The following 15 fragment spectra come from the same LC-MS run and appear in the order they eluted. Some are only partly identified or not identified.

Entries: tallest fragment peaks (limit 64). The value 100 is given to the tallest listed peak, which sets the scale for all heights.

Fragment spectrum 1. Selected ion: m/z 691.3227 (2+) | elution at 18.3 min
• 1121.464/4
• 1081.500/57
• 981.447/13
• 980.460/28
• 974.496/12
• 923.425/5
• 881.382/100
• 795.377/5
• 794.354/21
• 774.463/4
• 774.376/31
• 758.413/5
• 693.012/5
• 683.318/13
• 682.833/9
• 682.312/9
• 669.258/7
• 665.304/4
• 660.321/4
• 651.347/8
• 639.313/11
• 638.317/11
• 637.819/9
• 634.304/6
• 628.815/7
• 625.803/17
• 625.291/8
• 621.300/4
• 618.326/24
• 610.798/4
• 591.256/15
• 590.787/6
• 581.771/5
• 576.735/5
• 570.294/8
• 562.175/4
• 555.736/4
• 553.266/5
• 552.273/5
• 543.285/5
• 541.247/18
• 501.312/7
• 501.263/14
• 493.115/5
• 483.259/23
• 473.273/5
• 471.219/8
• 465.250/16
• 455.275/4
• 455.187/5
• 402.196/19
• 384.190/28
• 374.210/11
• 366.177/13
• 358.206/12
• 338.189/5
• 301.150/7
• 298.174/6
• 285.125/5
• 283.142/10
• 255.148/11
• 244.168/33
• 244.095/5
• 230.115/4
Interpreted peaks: 244.168 (y2), 358.206 (y3), 794.354 (y6), 881.382 (y7), 980.460 (y8), 1081.500 (y9), 541.247 (y9²⁺), 590.787 (y10²⁺), 634.304 (y11²⁺), 301.150 (b4), 402.196 (b5), 501.263 (b6), 581.771 (y10-H2O²⁺), 625.291 (y11-H2O²⁺), 283.142 (b4-H2O), 384.190 (b5-H2O), 483.259 (b6-H2O), 570.294 (b7-H2O), 1121.464 (b11-NH3), 473.273 (a6), 682.312 (prec-H2O²⁺)
Rank 1: GGSVTVSC(cam)P(ox)YNPK
Reliability: 70%
Other candidates: something unlisted (30%)

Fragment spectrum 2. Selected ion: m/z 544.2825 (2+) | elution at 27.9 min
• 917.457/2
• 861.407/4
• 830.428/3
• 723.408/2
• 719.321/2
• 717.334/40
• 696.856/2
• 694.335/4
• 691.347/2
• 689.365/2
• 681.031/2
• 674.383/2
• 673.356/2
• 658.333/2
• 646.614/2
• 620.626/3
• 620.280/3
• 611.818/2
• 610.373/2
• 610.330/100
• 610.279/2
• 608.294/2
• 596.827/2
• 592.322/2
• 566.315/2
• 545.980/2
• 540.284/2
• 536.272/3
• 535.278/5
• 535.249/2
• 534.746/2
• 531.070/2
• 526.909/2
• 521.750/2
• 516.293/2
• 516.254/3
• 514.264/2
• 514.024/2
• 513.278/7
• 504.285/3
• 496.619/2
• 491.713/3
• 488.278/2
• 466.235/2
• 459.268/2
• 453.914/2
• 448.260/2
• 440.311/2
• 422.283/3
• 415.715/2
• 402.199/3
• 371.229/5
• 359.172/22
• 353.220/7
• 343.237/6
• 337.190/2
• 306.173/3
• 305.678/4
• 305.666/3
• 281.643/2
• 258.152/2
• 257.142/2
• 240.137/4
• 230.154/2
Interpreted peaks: 620.280 (y5), 717.334 (y6), 359.172 (y6²⁺), 830.428 (y7), 415.715 (y7²⁺), 917.457 (y8), 371.229 (b4), 258.152 (y2-H2O), 240.137 (b3-H2O), 353.220 (b4-H2O), 230.154 (a3), 343.237 (a4), 535.278 (prec-H2O²⁺)
Rank 1: GLSLPP(ox)AC(cam)TR
Reliability: 35%
Other candidates: something unlisted (65%)

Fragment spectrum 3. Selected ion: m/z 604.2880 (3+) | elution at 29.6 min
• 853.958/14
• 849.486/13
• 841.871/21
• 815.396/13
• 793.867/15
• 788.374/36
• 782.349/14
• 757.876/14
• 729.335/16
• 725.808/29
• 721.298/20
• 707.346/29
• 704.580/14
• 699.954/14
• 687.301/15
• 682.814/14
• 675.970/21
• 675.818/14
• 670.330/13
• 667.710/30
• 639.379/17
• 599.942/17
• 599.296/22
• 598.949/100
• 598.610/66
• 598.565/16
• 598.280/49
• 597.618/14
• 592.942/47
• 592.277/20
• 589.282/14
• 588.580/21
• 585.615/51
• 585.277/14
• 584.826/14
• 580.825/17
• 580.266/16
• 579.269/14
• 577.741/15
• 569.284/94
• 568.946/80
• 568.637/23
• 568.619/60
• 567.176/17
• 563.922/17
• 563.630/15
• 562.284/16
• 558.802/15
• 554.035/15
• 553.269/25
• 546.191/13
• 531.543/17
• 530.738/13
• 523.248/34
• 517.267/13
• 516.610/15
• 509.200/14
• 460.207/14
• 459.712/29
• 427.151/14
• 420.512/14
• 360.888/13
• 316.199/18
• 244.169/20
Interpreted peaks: nothing assigned
Rank 1: no peptide assigned

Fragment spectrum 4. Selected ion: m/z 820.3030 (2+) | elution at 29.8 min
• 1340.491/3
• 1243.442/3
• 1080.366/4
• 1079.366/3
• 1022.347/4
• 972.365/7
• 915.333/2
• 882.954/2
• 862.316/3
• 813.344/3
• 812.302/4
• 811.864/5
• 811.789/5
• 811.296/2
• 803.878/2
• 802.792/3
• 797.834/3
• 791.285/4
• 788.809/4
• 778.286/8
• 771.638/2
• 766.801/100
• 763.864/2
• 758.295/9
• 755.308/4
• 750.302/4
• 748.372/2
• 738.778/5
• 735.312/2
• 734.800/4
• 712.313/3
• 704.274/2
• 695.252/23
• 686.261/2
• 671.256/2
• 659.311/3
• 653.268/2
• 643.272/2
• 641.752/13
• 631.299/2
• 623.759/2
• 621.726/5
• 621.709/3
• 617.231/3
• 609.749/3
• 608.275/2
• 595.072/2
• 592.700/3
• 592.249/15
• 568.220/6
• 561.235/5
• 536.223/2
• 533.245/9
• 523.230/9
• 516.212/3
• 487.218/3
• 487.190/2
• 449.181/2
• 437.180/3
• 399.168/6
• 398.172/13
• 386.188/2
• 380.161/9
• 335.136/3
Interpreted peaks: 862.316 (y7), 1022.347 (y8), 1079.366 (y9), 621.726 (y10²⁺), 695.252 (y11²⁺), 738.778 (y12²⁺), 398.172 (b3), 561.235 (b4), 778.286 (b6), 686.261 (y11-H2O²⁺), 380.161 (b3-H2O), 811.296 (prec-H2O²⁺), 811.789 (prec-NH3²⁺)
Rank 1: YSFYGC(cam)YC(cam)GM(diox)SGR
Reliability: 85%
Other candidates: something unlisted (15%)
PTMs: carbamidomethylation on C6, carbamidomethylation on C8 and dioxidation on M10; Share of listed intensity explained: 23%; Backbone bonds with an ion: 6 of 12; Taxon: Bos taurus

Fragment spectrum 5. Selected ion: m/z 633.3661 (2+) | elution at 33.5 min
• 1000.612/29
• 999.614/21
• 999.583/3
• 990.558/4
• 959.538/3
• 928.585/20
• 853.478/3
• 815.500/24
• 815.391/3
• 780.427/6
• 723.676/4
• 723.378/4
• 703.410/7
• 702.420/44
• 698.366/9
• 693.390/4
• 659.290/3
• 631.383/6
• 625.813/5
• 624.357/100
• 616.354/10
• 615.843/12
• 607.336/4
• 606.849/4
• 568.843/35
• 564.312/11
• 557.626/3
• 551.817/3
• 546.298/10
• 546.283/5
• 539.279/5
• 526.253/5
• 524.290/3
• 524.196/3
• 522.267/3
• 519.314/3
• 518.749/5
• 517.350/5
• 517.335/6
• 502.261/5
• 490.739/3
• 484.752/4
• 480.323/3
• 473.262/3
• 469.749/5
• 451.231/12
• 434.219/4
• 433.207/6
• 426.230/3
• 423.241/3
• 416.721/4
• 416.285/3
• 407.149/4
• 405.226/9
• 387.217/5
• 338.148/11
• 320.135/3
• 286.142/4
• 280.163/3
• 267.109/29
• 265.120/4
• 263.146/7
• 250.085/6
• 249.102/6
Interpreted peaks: 416.285 (y4), 517.335 (y5), 631.383 (y6), 702.420 (y7), 815.500 (y8), 928.585 (y9), 999.614 (y10), 568.843 (y11²⁺), 267.109 (b2), 338.148 (b3), 451.231 (b4), 564.312 (b5), 249.102 (b2-H2O), 320.135 (b3-H2O), 546.298 (b5-H2O), 416.721 (b8-H2O²⁺), 473.262 (b9-H2O²⁺), 502.261 (b10-NH3²⁺), 624.357 (prec-H2O²⁺)
Rank 1: EHALLANTLGVK
Reliability: 75%
Other candidates: something unlisted (25%)

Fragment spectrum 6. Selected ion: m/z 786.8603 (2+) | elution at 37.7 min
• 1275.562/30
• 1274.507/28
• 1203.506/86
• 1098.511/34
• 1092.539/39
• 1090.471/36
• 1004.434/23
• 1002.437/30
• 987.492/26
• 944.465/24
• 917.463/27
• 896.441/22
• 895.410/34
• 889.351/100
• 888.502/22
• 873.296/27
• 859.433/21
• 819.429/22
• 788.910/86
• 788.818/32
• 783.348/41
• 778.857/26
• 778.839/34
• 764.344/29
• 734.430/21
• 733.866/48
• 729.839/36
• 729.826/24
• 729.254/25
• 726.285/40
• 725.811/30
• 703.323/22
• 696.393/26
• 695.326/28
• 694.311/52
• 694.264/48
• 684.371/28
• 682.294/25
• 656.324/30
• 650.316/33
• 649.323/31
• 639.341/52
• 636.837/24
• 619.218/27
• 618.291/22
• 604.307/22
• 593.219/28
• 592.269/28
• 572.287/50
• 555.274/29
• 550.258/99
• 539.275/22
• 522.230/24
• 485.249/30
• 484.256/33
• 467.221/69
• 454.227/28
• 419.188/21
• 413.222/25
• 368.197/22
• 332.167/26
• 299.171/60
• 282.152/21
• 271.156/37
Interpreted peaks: 726.285 (y5), 889.351 (y6), 1002.437 (y7), 1203.506 (y9), 694.311 (y11²⁺), 729.839 (y12²⁺), 299.171 (b3), 484.256 (b5), 684.371 (b7), 467.221 (b5-NH3)
Rank 1: NALANSLYC(cam)P(ox)DYR
Reliability: 70%
Other candidates: something unlisted (30%)

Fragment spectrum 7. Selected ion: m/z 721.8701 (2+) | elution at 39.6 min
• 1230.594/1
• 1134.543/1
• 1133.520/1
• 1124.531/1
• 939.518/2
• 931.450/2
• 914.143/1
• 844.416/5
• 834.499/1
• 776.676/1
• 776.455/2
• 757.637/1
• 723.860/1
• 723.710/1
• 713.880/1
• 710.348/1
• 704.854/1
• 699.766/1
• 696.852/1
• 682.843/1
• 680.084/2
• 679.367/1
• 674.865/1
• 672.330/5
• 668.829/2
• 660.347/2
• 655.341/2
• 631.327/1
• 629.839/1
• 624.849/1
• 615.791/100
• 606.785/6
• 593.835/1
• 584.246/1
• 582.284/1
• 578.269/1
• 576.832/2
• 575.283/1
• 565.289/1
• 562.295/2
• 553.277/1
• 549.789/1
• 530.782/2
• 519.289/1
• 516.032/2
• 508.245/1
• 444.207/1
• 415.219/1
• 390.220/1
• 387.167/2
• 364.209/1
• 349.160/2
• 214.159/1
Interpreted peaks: 844.416 (y7), 931.450 (y8), 1133.520 (y9), 615.791 (y10²⁺), 672.330 (y11²⁺), 606.785 (y10-H2O²⁺), 387.167 (int(PW(ox)S)), 444.207 (int(EVNT))
Rank 1: VLPW(ox)SPEEVNTR
Reliability: 40%
Other candidates: something unlisted (60%)

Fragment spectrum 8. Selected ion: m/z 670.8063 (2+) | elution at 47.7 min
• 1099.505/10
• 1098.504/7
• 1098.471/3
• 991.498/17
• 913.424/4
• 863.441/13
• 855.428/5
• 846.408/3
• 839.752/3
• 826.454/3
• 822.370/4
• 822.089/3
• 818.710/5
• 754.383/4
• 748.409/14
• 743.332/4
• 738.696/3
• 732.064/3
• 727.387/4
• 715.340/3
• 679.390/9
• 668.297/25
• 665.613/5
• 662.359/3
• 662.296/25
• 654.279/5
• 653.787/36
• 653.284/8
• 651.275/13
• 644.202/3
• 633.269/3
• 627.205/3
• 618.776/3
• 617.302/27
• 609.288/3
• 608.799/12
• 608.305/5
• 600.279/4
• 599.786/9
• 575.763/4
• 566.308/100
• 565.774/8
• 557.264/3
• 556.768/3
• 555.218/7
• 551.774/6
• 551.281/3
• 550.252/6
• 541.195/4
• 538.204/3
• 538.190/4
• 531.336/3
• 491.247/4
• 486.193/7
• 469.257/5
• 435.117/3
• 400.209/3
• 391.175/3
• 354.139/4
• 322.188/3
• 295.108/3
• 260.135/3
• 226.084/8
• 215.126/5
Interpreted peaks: nothing assigned
Rank 1: not identified

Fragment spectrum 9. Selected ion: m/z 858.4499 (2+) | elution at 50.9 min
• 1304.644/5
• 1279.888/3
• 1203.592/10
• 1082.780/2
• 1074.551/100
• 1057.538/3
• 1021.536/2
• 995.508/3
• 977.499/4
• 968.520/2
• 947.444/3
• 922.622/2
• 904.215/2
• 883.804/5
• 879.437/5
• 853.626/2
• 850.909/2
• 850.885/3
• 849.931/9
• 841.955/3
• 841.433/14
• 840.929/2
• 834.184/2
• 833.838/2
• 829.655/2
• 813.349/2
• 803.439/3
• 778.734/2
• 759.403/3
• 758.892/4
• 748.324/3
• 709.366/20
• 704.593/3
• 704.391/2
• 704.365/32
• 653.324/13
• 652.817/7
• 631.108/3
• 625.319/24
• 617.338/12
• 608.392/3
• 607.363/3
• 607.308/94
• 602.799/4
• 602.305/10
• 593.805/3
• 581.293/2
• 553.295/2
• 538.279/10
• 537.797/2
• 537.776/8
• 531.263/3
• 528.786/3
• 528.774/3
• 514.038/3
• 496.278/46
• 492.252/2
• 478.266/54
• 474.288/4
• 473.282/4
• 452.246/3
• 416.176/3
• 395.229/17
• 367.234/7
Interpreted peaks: 473.282 (y4), 617.338 (y6), 704.365 (y7), 803.439 (y8), 977.499 (y10), 1074.551 (y11), 537.776 (y11²⁺), 1203.592 (y12), 602.305 (y12²⁺), 1304.644 (y13), 652.817 (y13²⁺), 709.366 (y14²⁺), 758.892 (y15²⁺), 1057.538 (y11-NH3), 528.774 (y11-H2O²⁺), 395.229 (b4-NH3), 496.278 (b5-NH3), 625.319 (b6-NH3), 995.508 (b10-NH3), 849.931 (prec-NH3²⁺), 538.279 (y11²⁺+i)
Rank 1: QAVLTQ(deam)PSSVSGSLGQR
Reliability: 99%
PTMs: deamidation on Q6; Share of listed intensity explained: 54%; Backbone bonds with an ion: 10 of 16

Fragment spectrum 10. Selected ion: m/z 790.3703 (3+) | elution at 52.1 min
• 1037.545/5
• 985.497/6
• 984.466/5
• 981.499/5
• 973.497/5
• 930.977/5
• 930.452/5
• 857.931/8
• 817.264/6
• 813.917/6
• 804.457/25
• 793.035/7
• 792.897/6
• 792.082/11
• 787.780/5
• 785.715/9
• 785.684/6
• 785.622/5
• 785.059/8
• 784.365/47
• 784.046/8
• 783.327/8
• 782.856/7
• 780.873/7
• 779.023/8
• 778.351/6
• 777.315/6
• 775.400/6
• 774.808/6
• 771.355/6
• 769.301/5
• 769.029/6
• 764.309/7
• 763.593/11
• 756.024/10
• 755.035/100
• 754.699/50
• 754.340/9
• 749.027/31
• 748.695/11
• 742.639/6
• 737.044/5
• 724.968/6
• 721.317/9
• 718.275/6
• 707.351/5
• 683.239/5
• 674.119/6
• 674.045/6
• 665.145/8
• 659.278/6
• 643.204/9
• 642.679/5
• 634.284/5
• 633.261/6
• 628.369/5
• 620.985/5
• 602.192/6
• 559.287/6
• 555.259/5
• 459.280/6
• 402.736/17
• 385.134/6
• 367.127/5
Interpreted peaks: nothing assigned
Rank 1: not identified

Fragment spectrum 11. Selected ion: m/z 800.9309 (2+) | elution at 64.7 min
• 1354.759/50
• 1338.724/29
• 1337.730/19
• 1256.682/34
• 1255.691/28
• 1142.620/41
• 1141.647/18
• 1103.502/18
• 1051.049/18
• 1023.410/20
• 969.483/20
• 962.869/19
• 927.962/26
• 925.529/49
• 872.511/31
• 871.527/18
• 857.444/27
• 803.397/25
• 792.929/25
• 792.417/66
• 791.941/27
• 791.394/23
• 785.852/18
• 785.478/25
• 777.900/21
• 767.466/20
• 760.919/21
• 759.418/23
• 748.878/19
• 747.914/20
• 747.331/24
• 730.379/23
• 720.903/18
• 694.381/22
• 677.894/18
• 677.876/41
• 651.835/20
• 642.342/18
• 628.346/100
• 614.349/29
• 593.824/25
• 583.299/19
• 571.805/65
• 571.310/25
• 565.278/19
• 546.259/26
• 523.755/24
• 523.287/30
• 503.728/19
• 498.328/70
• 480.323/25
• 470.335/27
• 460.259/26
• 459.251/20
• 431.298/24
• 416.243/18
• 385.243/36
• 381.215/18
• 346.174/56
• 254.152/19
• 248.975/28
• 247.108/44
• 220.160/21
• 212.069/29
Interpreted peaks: 247.108 (y2), 346.174 (y3), 459.251 (y4), 385.243 (b4), 498.328 (b5), 785.478 (b8), 1142.620 (b11), 1255.691 (b12), 1354.759 (b13), 254.152 (b3-H2O), 480.323 (b5-H2O), 767.466 (b8-H2O), 1337.730 (b13-NH3), 470.335 (a5), 791.941 (prec-H2O²⁺), 792.417 (prec-NH3²⁺), 1338.724 (b13-NH3+i)
Rank 1: IGTIISSLNENLVNN
Reliability: 90%
PTMs: none; Share of listed intensity explained: 33%; Backbone bonds with an ion: 6 of 14; Taxon: Bos taurus

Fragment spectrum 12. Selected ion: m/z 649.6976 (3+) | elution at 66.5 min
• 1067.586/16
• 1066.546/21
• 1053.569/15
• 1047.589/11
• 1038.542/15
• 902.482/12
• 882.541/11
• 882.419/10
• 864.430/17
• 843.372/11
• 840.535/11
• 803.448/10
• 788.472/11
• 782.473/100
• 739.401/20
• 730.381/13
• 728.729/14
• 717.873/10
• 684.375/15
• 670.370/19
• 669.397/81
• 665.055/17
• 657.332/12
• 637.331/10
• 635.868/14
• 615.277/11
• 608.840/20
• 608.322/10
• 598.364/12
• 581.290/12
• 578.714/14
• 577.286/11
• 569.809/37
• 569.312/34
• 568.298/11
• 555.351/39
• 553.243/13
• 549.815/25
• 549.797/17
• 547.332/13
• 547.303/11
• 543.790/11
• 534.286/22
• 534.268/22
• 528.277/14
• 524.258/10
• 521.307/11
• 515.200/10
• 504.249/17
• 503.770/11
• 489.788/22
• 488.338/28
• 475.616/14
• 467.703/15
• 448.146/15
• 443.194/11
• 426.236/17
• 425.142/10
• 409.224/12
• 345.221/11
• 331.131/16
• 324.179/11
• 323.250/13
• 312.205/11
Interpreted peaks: 555.351 (y5), 669.397 (y6), 782.473 (y7), 637.331 (y11²⁺), 730.381 (y12²⁺), 1066.546 (b8), 489.788 (y9-NH3²⁺), 547.303 (y10-NH3²⁺), 1038.542 (a8), 426.236 (int(INPT))
Rank 1: VKFLWYN(deam)NVINPTLPK
Reliability: 30%
Other candidates: VKFLWYNN(deam)VINPTLPK (30%); something unlisted (40%)

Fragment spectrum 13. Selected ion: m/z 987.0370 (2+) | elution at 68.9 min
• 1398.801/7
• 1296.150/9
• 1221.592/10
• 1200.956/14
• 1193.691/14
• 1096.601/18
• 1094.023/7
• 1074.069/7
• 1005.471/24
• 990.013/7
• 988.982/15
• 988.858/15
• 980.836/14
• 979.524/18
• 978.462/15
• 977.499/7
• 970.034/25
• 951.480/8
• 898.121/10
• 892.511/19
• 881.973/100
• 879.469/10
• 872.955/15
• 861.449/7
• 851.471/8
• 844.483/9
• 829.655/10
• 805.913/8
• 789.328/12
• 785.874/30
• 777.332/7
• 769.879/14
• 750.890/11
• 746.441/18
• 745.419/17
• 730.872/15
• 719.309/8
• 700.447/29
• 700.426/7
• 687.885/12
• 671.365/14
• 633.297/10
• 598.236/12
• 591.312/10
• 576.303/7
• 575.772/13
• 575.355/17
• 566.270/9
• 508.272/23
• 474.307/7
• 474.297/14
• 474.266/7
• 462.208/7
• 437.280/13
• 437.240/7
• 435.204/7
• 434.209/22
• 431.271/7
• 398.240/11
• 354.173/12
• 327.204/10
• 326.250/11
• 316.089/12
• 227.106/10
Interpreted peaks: 474.307 (y4), 575.355 (y5), 892.511 (y8), 1193.691 (y11), 881.973 (y17²⁺), 437.240 (b4), 508.272 (b5), 879.469 (b9), 872.955 (y17-H2O²⁺), 861.449 (b9-H2O)
Rank 1: PLPEAGQSVTTFAVTSVLR
Reliability: 90%
PTMs: none; Share of listed intensity explained: 25%; Backbone bonds with an ion: 8 of 18

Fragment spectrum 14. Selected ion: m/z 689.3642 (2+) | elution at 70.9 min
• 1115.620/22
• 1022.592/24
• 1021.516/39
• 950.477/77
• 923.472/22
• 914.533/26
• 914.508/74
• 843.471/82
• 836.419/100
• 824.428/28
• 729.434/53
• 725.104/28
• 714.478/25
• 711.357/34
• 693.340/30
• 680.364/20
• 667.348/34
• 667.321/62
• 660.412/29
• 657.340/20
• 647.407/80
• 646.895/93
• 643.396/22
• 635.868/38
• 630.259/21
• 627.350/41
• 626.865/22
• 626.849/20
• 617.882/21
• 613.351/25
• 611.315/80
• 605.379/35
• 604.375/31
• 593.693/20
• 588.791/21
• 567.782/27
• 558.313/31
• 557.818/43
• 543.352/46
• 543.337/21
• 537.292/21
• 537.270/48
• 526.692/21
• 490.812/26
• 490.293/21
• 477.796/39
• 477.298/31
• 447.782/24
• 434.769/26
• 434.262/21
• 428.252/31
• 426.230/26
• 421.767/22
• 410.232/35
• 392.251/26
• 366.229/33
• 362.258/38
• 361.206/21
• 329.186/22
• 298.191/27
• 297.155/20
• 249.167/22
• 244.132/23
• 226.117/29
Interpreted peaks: nothing assigned
Rank 1: no peptide assigned

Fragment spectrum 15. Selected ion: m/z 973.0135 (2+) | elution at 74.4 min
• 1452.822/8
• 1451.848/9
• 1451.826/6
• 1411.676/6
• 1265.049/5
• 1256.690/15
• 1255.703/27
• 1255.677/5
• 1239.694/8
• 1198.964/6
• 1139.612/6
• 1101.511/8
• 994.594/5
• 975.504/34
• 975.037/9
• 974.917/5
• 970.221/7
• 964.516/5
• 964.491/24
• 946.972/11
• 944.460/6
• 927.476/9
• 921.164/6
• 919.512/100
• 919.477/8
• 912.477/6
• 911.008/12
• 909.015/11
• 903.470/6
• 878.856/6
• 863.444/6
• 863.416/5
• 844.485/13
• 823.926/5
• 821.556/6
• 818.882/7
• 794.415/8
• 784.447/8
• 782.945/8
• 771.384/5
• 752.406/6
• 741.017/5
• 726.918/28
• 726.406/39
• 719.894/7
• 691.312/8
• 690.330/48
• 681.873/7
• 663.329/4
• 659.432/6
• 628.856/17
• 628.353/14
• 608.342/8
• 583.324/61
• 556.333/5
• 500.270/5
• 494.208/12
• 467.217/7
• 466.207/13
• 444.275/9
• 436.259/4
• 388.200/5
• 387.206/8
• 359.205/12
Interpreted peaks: nothing assigned
Rank 1: unidentified

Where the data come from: Sample source (organism): Bos taurus. The study examines the gut microbiome of a herd of rewilded cattle foraging on forest plants, grasses and seaweeds, using metagenomics, metaproteomics and plant DNA sequencing. Faecal samples from one collection period were analysed by metaproteomics to see which forages are digested and how microbial functions look. Sample details: material: feces; setting: rewilded free-ranging herd, forest and coastal foraging; extract: microbial cell protein, in-gel tryptic digest. Cleavage enzyme: trypsin. MS used: timsTOF Pro.